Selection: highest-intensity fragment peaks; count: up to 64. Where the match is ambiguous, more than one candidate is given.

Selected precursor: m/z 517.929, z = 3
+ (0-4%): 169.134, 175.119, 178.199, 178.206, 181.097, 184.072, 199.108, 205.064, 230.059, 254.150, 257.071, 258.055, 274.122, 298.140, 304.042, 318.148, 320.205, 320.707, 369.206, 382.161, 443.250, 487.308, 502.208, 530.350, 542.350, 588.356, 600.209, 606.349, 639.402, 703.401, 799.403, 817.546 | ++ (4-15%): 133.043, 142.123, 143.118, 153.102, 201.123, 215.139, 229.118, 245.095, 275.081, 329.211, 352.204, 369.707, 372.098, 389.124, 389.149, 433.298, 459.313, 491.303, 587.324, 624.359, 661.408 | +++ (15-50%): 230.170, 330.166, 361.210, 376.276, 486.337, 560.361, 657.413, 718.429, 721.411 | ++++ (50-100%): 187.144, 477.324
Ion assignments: 376.276 (y1 +K[TMT6plex]), 477.324 (y2 +T), 624.359 (y3 +M[Oxidation]), 721.411 (y4 +P), 361.210 (y4^2+), 215.139 (b2 +TI), 330.166 (b3 +D), 443.250 (b4 +L), 459.313 (y2-H2O), 560.361 (y3-CH4SO), 606.349 (y3-H2O), 657.413 (y4-CH4SO), 703.401 (y4-H2O), 329.211 (y4-CH4SO^2+), 352.204 (y4-H2O^2+), 187.144 (a2), 201.123 (int(ID-CO)), 229.118 (int(ID)), 245.095 (int(PM[Oxidation])), 274.122 (int(LC[Carbamidomethyl])), 275.081 (int(C[Carbamidomethyl]N)), 389.124 (int(C[Carbamidomethyl]NN)), 389.149 (int(DLC[Carbamidomethyl])), 502.208 (int(LC[Carbamidomethyl]NN)), 133.043 (Imm-C(cam)), 230.170 (cleaved tag)
Proposed peptide: TIDLC[Carbamidomethyl]NNPM[Oxidation]TK[TMT6plex]
ID confidence: 99%
Theoretical neutral mass: 1550.7636 Da
Share of listed intensity explained: 72%
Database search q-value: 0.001
From protein: UDP-glucose:glycoprotein glucosyltransferase 1 (Uggt1, Q6P5E4)
Order not shown by the fragments: T1-I2, C5-N7

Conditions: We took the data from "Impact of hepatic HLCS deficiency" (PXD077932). Taxonomy: Mus musculus. Enzyme used for proteolysis: trypsin. Instrument used: Orbitrap Fusion Lumos. Fragmentation used: HCD.